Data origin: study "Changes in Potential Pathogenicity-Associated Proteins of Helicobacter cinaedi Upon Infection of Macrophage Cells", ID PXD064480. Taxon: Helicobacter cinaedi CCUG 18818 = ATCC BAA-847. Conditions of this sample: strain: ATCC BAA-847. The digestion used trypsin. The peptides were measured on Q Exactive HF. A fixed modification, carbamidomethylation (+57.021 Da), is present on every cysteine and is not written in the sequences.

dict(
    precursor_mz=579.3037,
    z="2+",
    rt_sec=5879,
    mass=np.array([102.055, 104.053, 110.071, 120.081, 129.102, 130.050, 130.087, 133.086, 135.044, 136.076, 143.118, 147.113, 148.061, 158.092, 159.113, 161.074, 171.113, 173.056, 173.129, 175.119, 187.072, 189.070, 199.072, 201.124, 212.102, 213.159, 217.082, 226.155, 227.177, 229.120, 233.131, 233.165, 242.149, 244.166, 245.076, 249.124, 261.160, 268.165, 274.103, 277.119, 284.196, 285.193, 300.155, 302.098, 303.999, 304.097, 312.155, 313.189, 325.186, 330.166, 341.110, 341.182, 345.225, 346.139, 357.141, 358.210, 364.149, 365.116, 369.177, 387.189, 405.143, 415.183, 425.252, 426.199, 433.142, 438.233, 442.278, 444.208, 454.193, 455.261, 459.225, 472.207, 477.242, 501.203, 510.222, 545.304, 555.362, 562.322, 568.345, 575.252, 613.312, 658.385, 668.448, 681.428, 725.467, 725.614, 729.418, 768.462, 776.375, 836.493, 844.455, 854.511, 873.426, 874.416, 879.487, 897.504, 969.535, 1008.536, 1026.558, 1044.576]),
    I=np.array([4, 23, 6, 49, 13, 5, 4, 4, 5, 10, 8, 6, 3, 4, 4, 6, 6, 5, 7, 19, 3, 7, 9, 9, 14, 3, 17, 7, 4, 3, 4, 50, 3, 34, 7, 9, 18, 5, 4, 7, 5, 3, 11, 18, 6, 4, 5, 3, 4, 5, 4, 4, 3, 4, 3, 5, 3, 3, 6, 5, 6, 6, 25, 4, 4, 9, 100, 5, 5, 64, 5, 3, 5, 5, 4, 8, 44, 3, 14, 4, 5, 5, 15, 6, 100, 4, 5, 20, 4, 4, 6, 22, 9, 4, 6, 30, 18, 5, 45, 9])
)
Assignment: MGN(+0.98)EGLIPGLR, probability 99%
Calculated monoisotopic mass: 1156.5910 Da | Precursor mass error: +1.6 ppm | Explained intensity: 43% | Bond coverage: 9 of 10 | Neutral mass: 1156.593 Da | Stretches of unproven order: G9-L10
Fragment assignments:
725.467	y7+
442.278	y4+
1026.558	y10+
555.362	y5+
425.252	y4-NH3+
104.053	immonium M
854.511	y8+
175.119	y1+
969.535	y9+
302.098	int. GN(+0.98)E
668.448	y6+
300.155	int. EGL
189.070	b2+
415.183	int. N(+0.98)EGL
405.143	a4+
161.074	a2+
268.165	int. IPG
284.196	int. GLI
102.055	immonium E
433.142	b4+
158.092	y1-NH3+
304.097	b3+
836.493	y8-H2O+
345.225	y3+